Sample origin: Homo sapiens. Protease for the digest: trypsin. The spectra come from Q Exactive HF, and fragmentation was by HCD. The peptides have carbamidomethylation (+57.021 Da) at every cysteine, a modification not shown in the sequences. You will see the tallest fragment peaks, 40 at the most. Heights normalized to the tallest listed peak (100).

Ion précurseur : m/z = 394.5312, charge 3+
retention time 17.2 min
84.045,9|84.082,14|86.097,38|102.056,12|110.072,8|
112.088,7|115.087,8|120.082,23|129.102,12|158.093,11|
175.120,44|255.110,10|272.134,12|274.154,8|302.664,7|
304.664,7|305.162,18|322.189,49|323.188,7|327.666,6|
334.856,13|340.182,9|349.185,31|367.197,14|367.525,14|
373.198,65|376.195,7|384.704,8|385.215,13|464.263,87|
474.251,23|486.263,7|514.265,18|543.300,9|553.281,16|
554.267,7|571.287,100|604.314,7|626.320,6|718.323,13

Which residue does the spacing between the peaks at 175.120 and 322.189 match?
Spacing 147.069 -> phenylalanine (F), residue mass 147.068.

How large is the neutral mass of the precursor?
First m/z − 1.00728, then × 3: 1180.572 Da.

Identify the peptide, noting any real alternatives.
DRLEGM(+15.99)AAFR, almost certain

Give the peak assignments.
84.045 is Imm-E-H2O; 86.097 is Imm-L/I; 102.056 is Imm-E; 112.088 is Imm-R-NH3; 120.082 is Imm-F; 158.093 is y1-NH3; 175.120 is y1; 255.110 is b2-NH3; 272.134 is b2; 305.162 is y2-NH3; 322.189 is y2; 373.198 is parent-CH4SO 3+; 464.263 is y4; 514.265 is b4; 553.281 is b5-H2O; 571.287 is b5; 718.323 is b6

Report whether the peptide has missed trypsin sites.
Missed after R2; count 1.

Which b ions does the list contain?
b2, b4, b5 and b6.

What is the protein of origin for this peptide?
Enoyl-CoA hydratase domain-containing protein 2, mitochondrial (ECHDC2, Q86YB7), residues 273 to 282.

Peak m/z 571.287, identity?
That peak, m/z 571.287, is b5: the first 5 residues (DRLEG), charge 1+.